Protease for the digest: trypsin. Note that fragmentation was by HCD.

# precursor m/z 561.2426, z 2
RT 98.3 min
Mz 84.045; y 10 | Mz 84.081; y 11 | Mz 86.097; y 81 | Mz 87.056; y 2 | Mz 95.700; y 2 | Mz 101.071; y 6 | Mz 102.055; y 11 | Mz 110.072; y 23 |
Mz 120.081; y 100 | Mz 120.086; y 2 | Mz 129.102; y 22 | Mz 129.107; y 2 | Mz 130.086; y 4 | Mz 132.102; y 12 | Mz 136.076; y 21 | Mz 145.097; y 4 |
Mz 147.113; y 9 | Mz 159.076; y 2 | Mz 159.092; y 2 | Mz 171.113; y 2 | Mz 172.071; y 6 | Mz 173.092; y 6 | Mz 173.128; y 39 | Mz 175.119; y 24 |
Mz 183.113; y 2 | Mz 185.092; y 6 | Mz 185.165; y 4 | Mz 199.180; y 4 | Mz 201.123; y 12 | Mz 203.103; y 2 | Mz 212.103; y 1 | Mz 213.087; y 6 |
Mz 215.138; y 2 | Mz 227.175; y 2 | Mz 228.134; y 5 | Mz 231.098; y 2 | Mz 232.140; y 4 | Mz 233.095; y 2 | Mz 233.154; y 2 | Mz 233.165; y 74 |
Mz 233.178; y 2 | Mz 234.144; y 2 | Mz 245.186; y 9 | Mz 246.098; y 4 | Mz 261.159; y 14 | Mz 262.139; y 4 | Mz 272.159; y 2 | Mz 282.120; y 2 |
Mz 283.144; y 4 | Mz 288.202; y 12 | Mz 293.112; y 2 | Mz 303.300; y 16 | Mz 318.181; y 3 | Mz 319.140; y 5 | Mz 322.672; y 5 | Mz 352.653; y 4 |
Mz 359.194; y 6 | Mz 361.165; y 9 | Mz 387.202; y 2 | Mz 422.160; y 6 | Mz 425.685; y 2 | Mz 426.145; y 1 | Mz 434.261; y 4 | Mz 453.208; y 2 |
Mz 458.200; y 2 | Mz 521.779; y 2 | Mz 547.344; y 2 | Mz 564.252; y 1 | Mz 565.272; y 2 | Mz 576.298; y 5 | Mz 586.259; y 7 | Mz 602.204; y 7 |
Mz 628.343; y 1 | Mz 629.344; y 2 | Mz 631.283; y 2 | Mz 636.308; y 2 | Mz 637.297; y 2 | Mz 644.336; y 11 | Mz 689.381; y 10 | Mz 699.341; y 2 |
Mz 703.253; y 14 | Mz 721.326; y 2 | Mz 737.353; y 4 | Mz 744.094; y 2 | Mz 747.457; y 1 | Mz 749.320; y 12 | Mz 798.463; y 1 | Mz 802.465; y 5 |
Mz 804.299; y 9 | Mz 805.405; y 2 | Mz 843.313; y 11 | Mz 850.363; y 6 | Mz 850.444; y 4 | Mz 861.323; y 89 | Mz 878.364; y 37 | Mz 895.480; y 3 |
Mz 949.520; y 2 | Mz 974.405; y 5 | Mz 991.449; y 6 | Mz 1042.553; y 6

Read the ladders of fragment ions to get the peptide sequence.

Precursor at m/z 561.2426 and 2+, hence neutral mass 1120.471 Da.

Series: y; read from: C-terminus; start: water plus a proton (19.018):
y1 175.119: +156.101 = R
y3 453.208: +278.089 = a gap that fits D + Y, or F + M, or M + M(+15.99) (order open)
y4 602.204: +148.996 = C(+45.99)
y5 703.253: +101.049 = T
y6 804.299: +101.046 = T
y7 861.323: +57.024 = G
y8 974.405: +113.082 = L/I
MH+ exceeds the last y ion by 147.07, corresponding to F

b ladder as read from the N-terminus, with a proton (1.007) as the base:
b2 261.159: +260.152 = a gap that fits F + L/I (order open)
b3 318.181: +57.022 = G

Result: FLGTTC[+45.9877](278.089 Da)R, incomplete where a mass is shown. Leu and Ile weigh the same, so both are written L.

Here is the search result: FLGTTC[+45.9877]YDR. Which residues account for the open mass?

Gap 278.089 -> YD (278.090)
Calculated mass 1120.468 Da; observed 1120.471 Da.

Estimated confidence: almost certain
Fragment matches: 86.097 is imm L/I, 120.081 is imm F, 136.076 is imm Y, 159.076 is internal GT, 171.113 is internal LG, 175.119 is y(1), 185.092 is internal TT-H2O, 203.103 is internal TT, 233.165 is a(2), 261.159 is b(2), 272.159 is internal LGT, 318.181 is b(3), 422.160 is y(7)-H2O++, 453.208 is y(3), 602.204 is y(4), 703.253 is y(5), 804.299 is y(6), 843.313 is y(7)-H2O, 861.323 is y(7), 974.405 is y(8)